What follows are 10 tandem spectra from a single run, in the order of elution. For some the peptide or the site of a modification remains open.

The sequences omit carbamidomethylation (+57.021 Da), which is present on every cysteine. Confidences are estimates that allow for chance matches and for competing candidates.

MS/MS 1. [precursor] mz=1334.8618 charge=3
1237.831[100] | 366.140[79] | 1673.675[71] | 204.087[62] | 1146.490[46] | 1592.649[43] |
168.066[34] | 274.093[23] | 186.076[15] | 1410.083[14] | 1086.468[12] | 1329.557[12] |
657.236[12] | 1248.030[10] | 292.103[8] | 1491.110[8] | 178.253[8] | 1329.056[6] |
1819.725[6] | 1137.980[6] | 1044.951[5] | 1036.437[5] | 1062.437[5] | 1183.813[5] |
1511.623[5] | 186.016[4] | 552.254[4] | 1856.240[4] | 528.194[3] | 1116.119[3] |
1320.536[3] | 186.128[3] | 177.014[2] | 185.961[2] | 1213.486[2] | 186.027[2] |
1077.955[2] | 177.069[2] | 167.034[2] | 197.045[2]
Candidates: none found

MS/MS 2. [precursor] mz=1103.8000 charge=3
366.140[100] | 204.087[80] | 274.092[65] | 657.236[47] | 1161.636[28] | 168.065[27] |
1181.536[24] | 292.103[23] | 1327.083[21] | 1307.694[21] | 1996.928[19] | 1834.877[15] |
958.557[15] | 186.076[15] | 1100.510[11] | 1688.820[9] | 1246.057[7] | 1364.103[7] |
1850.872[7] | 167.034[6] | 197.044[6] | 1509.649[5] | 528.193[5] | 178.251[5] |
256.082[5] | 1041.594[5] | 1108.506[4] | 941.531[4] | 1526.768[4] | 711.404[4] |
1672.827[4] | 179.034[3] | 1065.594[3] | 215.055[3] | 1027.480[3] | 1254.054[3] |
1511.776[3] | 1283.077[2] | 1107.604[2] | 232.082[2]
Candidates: no peptide assigned

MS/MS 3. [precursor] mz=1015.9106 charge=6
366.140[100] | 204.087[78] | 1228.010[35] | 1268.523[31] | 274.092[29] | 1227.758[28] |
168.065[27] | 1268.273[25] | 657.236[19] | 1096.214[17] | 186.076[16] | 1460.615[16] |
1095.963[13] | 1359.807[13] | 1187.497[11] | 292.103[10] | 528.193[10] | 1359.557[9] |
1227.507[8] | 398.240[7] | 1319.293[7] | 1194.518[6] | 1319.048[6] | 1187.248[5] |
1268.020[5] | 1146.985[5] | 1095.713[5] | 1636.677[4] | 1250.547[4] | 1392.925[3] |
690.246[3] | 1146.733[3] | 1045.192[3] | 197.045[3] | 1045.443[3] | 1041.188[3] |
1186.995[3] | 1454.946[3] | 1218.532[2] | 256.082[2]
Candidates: unknown

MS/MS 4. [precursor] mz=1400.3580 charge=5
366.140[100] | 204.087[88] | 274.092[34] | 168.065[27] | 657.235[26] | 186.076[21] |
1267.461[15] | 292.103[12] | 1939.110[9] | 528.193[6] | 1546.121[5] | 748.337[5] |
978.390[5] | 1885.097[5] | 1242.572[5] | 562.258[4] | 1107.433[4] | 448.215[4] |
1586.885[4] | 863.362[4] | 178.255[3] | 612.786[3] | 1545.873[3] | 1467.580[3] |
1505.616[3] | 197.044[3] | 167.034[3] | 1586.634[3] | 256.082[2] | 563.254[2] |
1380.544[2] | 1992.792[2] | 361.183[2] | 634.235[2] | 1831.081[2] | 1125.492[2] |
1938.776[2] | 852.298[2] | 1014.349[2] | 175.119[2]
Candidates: no reliable match

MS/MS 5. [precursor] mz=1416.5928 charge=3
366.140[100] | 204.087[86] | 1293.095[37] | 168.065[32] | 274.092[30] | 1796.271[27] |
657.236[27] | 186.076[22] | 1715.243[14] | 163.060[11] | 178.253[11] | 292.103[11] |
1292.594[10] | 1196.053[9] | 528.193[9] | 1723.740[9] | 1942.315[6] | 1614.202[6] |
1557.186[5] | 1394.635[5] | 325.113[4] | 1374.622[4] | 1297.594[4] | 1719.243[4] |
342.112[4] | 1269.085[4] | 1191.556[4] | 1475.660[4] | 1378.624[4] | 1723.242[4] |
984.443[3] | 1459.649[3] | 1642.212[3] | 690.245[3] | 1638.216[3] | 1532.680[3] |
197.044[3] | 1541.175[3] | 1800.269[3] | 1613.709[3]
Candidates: no peptide assigned

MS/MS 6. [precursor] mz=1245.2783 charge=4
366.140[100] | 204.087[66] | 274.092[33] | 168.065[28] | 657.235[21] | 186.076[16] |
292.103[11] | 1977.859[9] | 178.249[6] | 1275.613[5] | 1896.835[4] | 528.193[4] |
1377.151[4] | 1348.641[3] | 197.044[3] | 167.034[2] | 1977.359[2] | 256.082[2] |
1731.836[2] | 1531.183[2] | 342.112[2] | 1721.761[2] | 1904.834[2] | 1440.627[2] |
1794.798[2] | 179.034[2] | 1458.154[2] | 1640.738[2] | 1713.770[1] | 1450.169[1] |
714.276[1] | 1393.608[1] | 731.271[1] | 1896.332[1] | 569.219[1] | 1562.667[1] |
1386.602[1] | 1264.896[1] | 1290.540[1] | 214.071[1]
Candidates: unassigned

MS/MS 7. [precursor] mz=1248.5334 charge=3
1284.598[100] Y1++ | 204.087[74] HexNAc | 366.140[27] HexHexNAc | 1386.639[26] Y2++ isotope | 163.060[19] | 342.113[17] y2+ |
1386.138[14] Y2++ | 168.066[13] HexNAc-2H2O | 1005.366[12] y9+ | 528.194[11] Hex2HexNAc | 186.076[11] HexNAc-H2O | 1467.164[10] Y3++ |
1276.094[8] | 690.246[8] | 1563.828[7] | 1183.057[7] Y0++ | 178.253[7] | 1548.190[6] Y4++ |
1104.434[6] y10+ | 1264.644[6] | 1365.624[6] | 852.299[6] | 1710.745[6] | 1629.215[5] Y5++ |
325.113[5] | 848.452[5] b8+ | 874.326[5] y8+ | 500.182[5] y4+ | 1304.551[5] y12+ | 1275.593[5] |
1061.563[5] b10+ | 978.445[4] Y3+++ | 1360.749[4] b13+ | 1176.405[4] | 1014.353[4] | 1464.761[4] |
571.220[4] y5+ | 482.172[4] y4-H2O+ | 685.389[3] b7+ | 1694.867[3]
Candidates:
1. STGKPTLYN(+1378.48)VSLVMSDTAGTCY (fairly high, 90%)

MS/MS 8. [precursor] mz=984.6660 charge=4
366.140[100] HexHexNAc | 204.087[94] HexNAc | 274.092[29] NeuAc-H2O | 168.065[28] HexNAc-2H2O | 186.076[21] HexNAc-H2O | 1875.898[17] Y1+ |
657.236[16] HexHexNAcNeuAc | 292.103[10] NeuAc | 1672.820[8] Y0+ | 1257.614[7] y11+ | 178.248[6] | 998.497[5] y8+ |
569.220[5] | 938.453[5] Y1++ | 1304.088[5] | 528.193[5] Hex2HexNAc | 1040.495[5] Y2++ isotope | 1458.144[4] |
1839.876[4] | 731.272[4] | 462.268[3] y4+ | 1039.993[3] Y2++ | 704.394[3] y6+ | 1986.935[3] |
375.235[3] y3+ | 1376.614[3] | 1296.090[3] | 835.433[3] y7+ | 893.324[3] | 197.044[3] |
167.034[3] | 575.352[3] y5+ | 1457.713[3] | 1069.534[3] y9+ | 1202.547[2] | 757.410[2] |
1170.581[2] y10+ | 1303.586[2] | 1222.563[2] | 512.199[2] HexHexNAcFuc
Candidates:
1. N(+2262.81)TSISTAYMELSSLR (fairly high, 90%)

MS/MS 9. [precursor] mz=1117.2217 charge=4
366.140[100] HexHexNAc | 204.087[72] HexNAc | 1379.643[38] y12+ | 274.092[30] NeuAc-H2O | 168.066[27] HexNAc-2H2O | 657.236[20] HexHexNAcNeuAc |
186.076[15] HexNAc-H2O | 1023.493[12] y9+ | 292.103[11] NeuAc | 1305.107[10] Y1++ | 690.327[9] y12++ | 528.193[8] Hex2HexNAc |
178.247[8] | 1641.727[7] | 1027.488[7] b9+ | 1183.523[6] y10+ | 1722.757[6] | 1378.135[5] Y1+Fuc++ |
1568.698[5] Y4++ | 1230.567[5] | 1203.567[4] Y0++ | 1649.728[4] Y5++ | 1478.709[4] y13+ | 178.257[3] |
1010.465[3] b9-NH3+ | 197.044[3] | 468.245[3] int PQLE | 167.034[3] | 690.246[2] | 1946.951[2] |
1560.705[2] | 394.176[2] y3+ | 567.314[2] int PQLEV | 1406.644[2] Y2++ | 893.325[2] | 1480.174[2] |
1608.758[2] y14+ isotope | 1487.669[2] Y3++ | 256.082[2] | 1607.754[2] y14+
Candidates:
1. N(+2059.73)VSCPQLEVPVCPSGFQLSCK (fairly high, 90%)

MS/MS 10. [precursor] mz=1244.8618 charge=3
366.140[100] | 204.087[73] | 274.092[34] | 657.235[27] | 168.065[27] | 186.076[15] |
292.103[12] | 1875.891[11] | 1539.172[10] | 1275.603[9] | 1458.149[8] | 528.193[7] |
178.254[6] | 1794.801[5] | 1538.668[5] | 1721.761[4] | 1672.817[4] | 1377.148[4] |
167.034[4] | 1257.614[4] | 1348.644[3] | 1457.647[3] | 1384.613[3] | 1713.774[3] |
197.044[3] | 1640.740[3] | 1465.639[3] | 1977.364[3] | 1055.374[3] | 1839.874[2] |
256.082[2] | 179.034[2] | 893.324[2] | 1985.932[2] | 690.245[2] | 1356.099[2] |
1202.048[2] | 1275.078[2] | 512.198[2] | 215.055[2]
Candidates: none found

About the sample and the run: Taxon: Homo sapiens. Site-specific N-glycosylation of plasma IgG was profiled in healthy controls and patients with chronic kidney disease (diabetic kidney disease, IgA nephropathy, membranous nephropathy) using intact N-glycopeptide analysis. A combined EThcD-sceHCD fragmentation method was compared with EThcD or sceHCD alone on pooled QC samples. Proteins were cut into peptides with trypsin. Mass spectrometer Orbitrap Fusion Lumos, fragmentation HCD.